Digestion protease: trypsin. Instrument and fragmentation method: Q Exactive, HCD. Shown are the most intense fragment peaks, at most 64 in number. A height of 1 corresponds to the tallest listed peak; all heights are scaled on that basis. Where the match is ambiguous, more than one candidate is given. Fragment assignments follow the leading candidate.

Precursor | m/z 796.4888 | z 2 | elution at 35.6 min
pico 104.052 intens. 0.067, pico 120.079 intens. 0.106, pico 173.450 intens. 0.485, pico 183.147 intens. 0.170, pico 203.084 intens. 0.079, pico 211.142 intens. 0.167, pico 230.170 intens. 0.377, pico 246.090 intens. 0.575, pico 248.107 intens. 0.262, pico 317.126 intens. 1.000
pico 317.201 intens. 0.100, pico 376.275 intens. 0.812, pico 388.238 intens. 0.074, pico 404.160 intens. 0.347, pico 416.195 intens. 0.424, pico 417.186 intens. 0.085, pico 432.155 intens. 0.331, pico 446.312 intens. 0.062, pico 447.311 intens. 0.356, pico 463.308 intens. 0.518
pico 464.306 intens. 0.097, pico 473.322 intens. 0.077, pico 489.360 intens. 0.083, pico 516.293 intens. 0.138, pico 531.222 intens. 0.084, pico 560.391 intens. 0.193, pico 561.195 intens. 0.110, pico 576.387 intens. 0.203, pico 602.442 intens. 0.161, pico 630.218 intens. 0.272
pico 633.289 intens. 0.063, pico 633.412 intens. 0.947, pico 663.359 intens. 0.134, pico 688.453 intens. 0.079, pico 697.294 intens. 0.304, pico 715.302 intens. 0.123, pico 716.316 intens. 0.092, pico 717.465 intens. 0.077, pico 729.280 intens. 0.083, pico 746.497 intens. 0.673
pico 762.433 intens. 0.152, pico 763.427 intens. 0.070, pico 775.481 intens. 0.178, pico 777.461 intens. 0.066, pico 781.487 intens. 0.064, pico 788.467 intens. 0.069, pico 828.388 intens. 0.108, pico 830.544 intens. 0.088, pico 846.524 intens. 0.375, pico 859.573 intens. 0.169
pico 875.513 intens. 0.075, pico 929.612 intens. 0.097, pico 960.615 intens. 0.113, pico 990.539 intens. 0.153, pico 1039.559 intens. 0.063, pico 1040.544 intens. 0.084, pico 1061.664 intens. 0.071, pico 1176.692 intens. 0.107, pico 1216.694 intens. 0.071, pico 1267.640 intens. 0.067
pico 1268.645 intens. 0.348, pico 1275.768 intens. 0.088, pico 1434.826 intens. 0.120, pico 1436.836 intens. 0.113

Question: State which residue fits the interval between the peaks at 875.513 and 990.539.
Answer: The step is 115.026; aspartate (D) has residue mass 115.027 and matches it.

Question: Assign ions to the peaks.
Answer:
mz,ion
376.275,y1 +K(tmt)
489.360,y2 +L
602.442,y3 +L
717.465,y4 +D
830.544,y5 +L
929.612,y6 +V
1275.768,y9 +AQF
317.201,b1 +(tmt)-S
388.238,b2 +A
516.293,b3 +Q
663.359,b4 +F
762.433,b5 +V
875.513,b6 +L
990.539,b7 +D
1216.694,b9 +LL
120.079,imm. F
230.170,cleaved tag

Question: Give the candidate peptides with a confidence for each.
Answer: (tmt)-SAQFVLDLLK(tmt)
Probability: 0.90

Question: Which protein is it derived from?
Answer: Large ribosomal subunit protein uL22z (RPL17A, Q93VI3), residues 88 to 97; it is shared, with other genes numbering 3.

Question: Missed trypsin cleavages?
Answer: No missed cleavages.

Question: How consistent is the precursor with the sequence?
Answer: The calculated m/z is 796.4948, so the error is -7.6 ppm.